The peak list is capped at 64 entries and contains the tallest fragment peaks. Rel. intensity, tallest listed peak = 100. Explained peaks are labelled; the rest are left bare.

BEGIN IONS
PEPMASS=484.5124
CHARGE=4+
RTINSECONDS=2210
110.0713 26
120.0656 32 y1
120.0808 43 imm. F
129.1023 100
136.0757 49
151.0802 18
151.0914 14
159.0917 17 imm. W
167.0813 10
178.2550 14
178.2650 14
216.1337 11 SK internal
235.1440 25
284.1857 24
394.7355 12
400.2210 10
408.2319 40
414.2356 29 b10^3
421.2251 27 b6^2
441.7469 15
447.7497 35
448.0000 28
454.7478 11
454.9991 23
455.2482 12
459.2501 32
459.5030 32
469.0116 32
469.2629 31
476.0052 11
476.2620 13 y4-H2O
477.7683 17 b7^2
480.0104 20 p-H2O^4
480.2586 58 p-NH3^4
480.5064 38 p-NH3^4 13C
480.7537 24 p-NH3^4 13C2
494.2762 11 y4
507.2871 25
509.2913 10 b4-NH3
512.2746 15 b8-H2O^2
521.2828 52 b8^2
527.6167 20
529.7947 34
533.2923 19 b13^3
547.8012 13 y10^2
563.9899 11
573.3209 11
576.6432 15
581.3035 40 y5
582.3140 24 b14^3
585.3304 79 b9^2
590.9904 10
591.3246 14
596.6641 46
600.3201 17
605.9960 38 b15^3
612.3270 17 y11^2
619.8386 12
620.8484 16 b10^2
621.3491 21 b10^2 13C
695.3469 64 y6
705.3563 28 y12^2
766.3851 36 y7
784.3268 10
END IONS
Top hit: NRRVWELSKANSRFAT
Confidence: 0.99
Modifications: none
Elemental formula: C84H135N29O24
Precursor mass error: -1.5 ppm
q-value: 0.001
Species: Homo sapiens
Neutral mass: 1934.020 Da
Order taken from the database: N1-V4

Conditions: Derived from Homo sapiens. The sample: material: brain tumor tissue; clinical group: medulloblastoma; extract: HLA class II immunoprecipitation (Tü39 and L243). No protease was added before measurement. Acquisition details: instrument Orbitrap Fusion Lumos, fragmentation HCD.